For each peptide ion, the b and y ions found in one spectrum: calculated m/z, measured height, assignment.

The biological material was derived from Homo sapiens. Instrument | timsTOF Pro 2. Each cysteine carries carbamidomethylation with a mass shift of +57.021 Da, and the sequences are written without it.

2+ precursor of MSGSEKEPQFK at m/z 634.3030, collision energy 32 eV
[
1136.5582		37 y10,
1121.4932		39 b10,
1049.5262		39 y9,
992.5048		42 y8,
974.4247		10 b9,
905.4727		74 y7,
776.4301		70 y6,
749.3134		31 b7,
648.3351		23 y5,
620.2708		53 b6,
519.2925		83 y4,
492.1759		13 b5,
363.1333		100 b4,
294.1812		70 y2
]

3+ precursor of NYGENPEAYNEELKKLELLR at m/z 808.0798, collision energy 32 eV
[
1154.5946		84 y19^2,
1124.5602		49 b19^2,
1073.0630		93 y18^2,
980.0309		46 y16^2,
923.0095		89 y15^2,
899.6036		78 y7,
874.4831		15 y14^2,
809.9618		100 y13^2,
771.5087		54 y6,
578.2205		43 b5,
464.1776		57 b4,
386.2580		62 y6^2
]

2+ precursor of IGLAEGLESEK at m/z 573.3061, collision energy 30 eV
[
1032.5208		62 y10,
999.4993		18 b10,
975.4993		21 y9,
862.4153		100 y8,
791.3781		42 y7,
783.4247		27 b8,
662.3356		97 y6,
605.3141		25 y5,
541.2980		20 b6,
492.2300		55 y4,
363.1874		20 y3,
355.2340		31 b4,
284.1969		25 b3
]

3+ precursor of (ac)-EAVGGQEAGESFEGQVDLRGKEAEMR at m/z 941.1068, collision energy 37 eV
[
1183.5557		60 y21^2,
1019.4866		78 y18^2,
970.4113		70 b10,
926.4545		100 y16^2,
784.3472		40 b8,
713.3101		28 b7,
456.2089		51 b5
]

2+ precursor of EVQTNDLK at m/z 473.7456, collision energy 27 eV
[
817.4414		11 y7,
718.3730		63 y6,
687.2944		19 b6,
590.3144		100 y5,
572.2675		27 b5,
489.2667		45 y4,
458.2245		16 b4,
375.2238		25 y3,
357.1768		15 b3,
260.1969		22 y2,
229.1183		17 b2
]

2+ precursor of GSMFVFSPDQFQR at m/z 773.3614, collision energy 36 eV
[
1123.5531		48 y9,
1024.4846		100 y8,
877.4163		59 y7,
790.3842		53 y6,
756.3385		49 b7,
669.3065		42 b6,
522.2381		24 b5,
423.1697		81 b4,
276.1013		10 b3
]

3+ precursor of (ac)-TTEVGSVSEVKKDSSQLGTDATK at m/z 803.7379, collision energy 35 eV
[
1378.7173		24 y13,
1250.6223		7 y12,
1133.5741		54 y22^2,
1122.5273		26 y11,
1083.0503		21 y21^2,
1018.5289		55 y20^2,
1007.5004		9 y10,
968.9948		100 y19^2,
940.4840		27 y18^2,
909.4600		15 b17^2,
896.9680		46 y17^2,
847.4338		35 y16^2,
833.4363		16 y8,
803.9178		54 y15^2,
803.3781		89 b8,
739.3965		50 y14^2,
716.3461		26 b7,
705.3777		55 y7,
701.8566		42 b13^2,
689.8622		62 y13^2,
625.8148		53 y12^2,
617.2777		23 b6,
592.2937		47 y6,
530.2457		14 b5,
504.2538		7 y10^2,
473.2242		40 b4,
434.2245		19 y4,
374.1558		71 b3,
319.1976		39 y3
]

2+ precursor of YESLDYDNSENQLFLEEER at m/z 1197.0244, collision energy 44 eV
[
886.3465		65 b7,
822.3992		29 y6,
675.3308		82 y5,
608.2562		97 b5,
562.2467		35 y4,
493.2293		31 b4,
433.2041		32 y3,
304.1616		100 y2
]

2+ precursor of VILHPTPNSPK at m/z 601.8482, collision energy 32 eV
[
1103.6207		6 y10,
990.5367		22 y9,
959.5309		13 b9,
877.4526		31 y8,
872.4988		12 b8,
740.3937		100 y7,
661.4032		26 b6,
643.3409		12 y6,
560.3555		11 b5,
542.2933		44 y5,
463.3027		55 b4,
331.1976		22 y3,
326.2438		26 b3,
244.1656		16 y2,
213.1598		12 b2
]

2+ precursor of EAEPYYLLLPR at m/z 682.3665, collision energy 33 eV
[
1163.6459		18 y9,
1034.6033		100 y8,
979.4771		10 b8,
937.5505		26 y7,
866.3931		15 b7,
774.4872		48 y6,
753.3090		16 b6,
611.4239		44 y5,
590.2457		26 b5,
498.3398		51 y4,
385.2558		37 y3,
330.1296		23 b3,
272.1717		26 y2
]

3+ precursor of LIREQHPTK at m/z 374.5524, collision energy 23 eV
[
777.4366		39 b6,
739.3734		4 y6,
640.3777		100 b5,
610.3307		2 y5,
512.3191		29 b4,
504.7829		73 y8^2,
488.2722		19 b8^2,
482.2722		6 y4,
448.2408		36 y7^2,
389.2219		24 b6^2,
383.2765		23 b3,
345.2133		92 y3,
320.6925		14 b5^2,
248.1605		9 y2,
241.6397		19 y4^2
]

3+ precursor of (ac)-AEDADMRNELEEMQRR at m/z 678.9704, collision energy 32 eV
[
1606.7424		10 y12,
1316.5424		52 b11,
1090.5310		22 y8,
1074.4156		60 b9,
961.4884		100 y7,
961.4282		24 y15^2,
945.3730		36 b8,
930.8962		40 b15^2,
896.9069		49 y14^2,
848.4043		31 y6,
839.3934		67 y13^2,
831.3301		27 b7,
803.8749		76 y12^2,
746.3614		66 y11^2,
723.2961		51 b12^2,
719.3617		61 y5,
680.8411		29 y10^2,
602.7906		77 y9^2,
544.1885		22 b5,
481.2478		63 y7^2,
459.2787		27 y3,
360.1845		10 y5^2,
358.1245		55 b3,
295.6632		87 y4^2
]